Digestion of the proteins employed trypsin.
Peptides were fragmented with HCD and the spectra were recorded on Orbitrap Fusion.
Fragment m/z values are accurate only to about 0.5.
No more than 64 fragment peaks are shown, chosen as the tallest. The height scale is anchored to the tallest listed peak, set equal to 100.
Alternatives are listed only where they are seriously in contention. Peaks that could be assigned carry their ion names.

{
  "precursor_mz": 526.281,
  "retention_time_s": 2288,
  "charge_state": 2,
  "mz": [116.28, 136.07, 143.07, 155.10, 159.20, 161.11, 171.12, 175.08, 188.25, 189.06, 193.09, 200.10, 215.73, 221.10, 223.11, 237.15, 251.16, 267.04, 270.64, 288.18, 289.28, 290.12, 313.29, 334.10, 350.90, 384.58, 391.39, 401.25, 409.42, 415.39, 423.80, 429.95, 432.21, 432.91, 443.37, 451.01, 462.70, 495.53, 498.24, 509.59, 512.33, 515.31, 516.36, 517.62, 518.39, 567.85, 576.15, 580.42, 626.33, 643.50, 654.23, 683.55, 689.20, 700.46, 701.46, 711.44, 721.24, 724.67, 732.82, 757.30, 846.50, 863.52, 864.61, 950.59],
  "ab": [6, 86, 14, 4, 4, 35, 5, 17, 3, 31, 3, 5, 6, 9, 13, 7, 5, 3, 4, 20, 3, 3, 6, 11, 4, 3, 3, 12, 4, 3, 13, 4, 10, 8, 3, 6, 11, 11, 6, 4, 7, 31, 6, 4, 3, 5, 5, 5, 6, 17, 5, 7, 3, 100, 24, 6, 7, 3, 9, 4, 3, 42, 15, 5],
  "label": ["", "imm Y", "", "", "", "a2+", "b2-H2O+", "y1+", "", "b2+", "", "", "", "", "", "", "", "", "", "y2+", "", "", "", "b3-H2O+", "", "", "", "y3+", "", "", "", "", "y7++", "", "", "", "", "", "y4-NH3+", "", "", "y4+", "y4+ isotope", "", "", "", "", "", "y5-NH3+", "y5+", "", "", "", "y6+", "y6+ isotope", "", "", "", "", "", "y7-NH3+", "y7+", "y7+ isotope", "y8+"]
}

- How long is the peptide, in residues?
  9 residues in total.

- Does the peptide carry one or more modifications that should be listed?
  No.

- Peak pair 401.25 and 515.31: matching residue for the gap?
  That is a gap of 114.06, so it matches asparagine (N) (residue mass 114.04).

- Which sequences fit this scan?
  TSYGQNLLR
Estimated probability: 0.99

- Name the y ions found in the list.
  y1, y2, y3, y4, y5, y6, y7 and y8.

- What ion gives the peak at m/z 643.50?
  m/z 643.50 is y5+: the last 5 residues (QNLLR), charge 1+.

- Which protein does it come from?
  Glucose-1-phosphate thymidylyltransferase (rfbA, A0AAX3WPQ6), residues 276 to 284 (not unique: other genes encoding it, 1).